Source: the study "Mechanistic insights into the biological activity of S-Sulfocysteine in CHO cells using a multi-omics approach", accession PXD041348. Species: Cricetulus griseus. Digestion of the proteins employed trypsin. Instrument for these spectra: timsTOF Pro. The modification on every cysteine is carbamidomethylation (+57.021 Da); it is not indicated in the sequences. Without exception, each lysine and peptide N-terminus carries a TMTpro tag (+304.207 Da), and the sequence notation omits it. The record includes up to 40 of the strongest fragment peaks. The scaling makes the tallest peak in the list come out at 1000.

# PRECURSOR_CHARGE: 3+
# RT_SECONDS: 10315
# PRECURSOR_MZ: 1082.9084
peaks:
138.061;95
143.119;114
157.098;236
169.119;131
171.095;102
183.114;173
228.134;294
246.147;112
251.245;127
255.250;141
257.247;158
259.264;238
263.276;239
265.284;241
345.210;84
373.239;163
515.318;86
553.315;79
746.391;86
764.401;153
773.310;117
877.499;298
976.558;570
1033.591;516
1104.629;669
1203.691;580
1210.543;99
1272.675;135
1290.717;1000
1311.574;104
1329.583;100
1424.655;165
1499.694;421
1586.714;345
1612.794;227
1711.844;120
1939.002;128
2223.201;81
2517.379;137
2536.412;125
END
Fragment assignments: 1290.72 b11; 1104.63 b9; 1203.69 b10; 976.56 b7; 1033.59 b8; 877.50 b6; 228.13 y2-H2O; 157.10 int VG; 764.40 b5; 1939.00 y20-H2O; 246.15 y2; 515.32 y5; 746.39 b5-H2O; 345.21 y3
Peptide call: EGSVSIVGAVSPPGGDFSDPVTSATLGIVQV
ID confidence: fairly high
Lower-ranked matches: none close
Molecular formula: C137[13C]7H233N33[15N]2O49
Calculated monoisotopic mass: 3245.6992 Da
Protein's organism: Cricetulus griseus
Observed mass: 3245.703 Da
Order not fixed by the main ion series: E1-S5, P12-L26, G27-I28, Q30-V31